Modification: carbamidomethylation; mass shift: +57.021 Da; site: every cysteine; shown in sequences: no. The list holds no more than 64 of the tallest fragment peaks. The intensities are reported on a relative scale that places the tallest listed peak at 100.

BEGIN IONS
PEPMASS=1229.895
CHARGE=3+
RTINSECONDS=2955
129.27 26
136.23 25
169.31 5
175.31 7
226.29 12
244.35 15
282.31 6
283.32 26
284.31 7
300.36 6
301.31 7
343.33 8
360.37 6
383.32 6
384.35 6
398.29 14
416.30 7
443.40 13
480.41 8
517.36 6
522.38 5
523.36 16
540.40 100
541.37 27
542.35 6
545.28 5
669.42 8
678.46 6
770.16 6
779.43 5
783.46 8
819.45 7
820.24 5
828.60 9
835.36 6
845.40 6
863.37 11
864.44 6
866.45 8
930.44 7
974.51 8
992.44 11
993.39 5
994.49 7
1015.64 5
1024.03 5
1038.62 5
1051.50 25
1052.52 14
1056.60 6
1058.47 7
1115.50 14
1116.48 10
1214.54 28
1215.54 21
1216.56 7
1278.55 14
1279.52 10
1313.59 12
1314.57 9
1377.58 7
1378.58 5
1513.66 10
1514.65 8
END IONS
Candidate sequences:
* EGNDFYHEM[Oxidation]TDSNVIDKVSLVYGQM[Oxidation]NEPPGNR (90%)
Elemental formula: C156H235N43O57S2
Source protein: ATP synthase subunit beta (atpD, P0ABB6)
Residues: 186-217
Organism: Escherichia coli
Fragment annotation: immonium Y 136.23 | b4 416.30 | y4 443.40 | y5-H2O 522.38 | y5-NH3 523.36 | y5 540.40 | y5 iso1 541.37 | b5-H2O 545.28 | y6 669.42 | y7 783.46 | b14 2+ 828.60 | a7 835.36 | b7-H2O 845.40 | b7 863.37 | b7 iso1 864.44 | y8 930.44 | b8 992.44 | b8 iso1 993.39 | y9 1058.47 | y10 1115.50 | y10 iso1 1116.48 | y11 1278.55 | y11 iso1 1279.52 | y12 1377.58 | y12 iso1 1378.58

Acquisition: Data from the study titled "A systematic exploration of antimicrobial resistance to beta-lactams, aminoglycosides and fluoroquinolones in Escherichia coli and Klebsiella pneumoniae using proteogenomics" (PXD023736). The sample comes from Escherichia coli. Recorded for this sample: material: cell pellet; medium: Mueller-Hinton II broth; time: overnight culture. Proteolytic enzyme: trypsin. The spectra come from Orbitrap Fusion Lumos, and fragmentation was by HCD. MS2 resolution: low (0.5 m/z tolerance).